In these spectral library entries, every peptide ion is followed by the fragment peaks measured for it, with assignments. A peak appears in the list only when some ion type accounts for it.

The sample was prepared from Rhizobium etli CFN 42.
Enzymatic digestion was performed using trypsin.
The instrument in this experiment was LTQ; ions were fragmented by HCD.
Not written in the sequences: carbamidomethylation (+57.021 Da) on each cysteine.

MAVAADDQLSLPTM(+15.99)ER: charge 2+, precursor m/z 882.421
> 175.091;17 a2
> 175.120;27 y1
> 203.086;54 b2
> 242.151;13 int. QL
> 258.109;6 int. AAD
> 302.155;47 b3
> 304.163;7 y2
> 313.188;6 int. AVAA
> 357.178;10 int. DQL
> 373.191;14 b4
> 416.235;4 a5
> 444.230;8 b5
> 472.206;9 int. DDQL
> 585.302;49 y5-CH4SO
> 649.300;100 y5
> 674.282;4 b7
> 698.386;9 y6-CH4SO
> 762.384;24 y6
> 785.419;28 y7-CH4SO
> 849.417;79 y7
> 898.503;17 y8-CH4SO
> 915.423;4 b9
> 945.473;4 y8-NH3
> 962.502;30 y8
> 984.448;4 b10-H2O
> 1026.559;13 y9-CH4SO
> 1090.560;18 y9
> 1141.589;20 y10-CH4SO
> 1205.583;23 y10
> 1256.618;30 y11-CH4SO
> 1320.617;31 y11
> 1327.652;30 y12-CH4SO
> 1391.649;29 y12
> 1398.692;19 y13-CH4SO
> 1462.694;23 y13
Confidence: very high

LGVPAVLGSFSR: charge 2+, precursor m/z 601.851
> 120.082;7 imm(F)
> 143.119;7 a2
> 171.114;12 b2
> 175.120;37 y1
> 268.167;47 int. VPA
> 270.182;8 b3
> 381.252;7 int. PAVL
> 438.272;6 b5
> 467.263;78 y9^2
> 496.254;6 y4
> 553.275;47 y5
> 666.360;50 y6
> 765.429;41 y7
> 836.466;26 y8
> 933.519;100 y9
Confidence: very high

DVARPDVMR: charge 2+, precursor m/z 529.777
> 158.093;9 y1-NH3
> 175.120;56 y1
> 187.109;38 a2
> 215.104;17 b2
> 286.141;4 b3
> 289.134;6 y2-NH3
> 405.230;61 y3
> 422.728;6 y7^2
> 425.216;4 b4-NH3
> 442.243;16 b4
> 472.263;100 y8^2
> 511.303;10 a5
> 520.771;5 p-H2O^2
> 521.264;28 p-NH3^2
> 539.297;8 b5
> 617.310;48 y5
> 654.323;66 b6
> 753.394;25 b7
> 756.382;9 y6-NH3
> 827.423;34 y7-NH3
> 856.436;16 a8
> 884.433;29 b8
Confidence: very high